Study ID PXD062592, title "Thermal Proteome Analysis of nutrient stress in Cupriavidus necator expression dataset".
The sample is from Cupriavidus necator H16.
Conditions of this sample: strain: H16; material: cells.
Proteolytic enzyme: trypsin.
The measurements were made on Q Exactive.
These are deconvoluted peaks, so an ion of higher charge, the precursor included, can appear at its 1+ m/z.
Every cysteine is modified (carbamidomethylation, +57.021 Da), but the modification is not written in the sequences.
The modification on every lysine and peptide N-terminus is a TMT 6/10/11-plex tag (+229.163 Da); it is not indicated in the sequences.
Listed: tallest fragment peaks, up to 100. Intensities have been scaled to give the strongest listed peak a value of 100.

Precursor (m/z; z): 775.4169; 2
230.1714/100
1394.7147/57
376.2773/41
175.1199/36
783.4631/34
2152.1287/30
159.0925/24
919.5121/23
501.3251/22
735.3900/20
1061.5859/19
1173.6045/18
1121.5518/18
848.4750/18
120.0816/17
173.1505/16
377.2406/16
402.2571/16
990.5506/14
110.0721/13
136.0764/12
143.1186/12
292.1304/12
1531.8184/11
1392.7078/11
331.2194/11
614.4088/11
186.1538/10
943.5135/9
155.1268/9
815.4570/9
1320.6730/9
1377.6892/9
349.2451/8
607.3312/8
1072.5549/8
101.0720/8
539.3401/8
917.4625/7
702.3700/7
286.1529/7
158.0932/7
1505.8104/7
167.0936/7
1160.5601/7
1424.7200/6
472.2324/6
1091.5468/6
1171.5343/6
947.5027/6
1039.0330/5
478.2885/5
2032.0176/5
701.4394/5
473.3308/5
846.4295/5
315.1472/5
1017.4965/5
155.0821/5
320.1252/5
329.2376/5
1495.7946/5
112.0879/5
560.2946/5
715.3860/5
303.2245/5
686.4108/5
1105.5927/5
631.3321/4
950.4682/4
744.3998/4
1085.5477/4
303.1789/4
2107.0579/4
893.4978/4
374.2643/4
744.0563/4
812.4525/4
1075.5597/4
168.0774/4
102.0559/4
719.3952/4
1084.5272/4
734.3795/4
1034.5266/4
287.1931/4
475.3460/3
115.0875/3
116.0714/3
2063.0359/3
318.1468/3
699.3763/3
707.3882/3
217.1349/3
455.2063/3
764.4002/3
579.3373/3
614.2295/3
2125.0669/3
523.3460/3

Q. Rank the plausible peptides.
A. FTEQLAAAWQR
Confidence: confident, 99%

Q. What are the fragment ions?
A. 230.1714 = cleaved tag | 175.1199 = y1 | 159.0925 = W immonium | 919.5121 = b6 | 735.3900 = b4 | 1061.5859 = b8 | 1173.6045 = y10 | 848.4750 = b5 | 120.0816 = F immonium | 377.2406 = b1 | 990.5506 = b7 | 943.5135 = y8 | 815.4570 = y7 | 349.2451 = a1 | 607.3312 = b3 | 1072.5549 = y9 | 101.0720 = Q immonium | 702.3700 = y6 | 286.1529 = y2-NH3 | 158.0932 = y1-NH3 | 472.2324 = y3-NH3 | 478.2885 = b2 | 112.0879 = R-NH3 immonium | 560.2946 = y4 | 631.3321 = y5 | 303.1789 = y2 | 102.0559 = E immonium | 579.3373 = a3

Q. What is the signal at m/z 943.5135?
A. The m/z 943.5135 peak is y8, meaning the last 8 residues (QLAAAWQR), charge 1+.

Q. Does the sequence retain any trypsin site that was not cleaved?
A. None present.

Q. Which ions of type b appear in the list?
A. b1, b2, b3, b4, b5, b6, b7 and b8.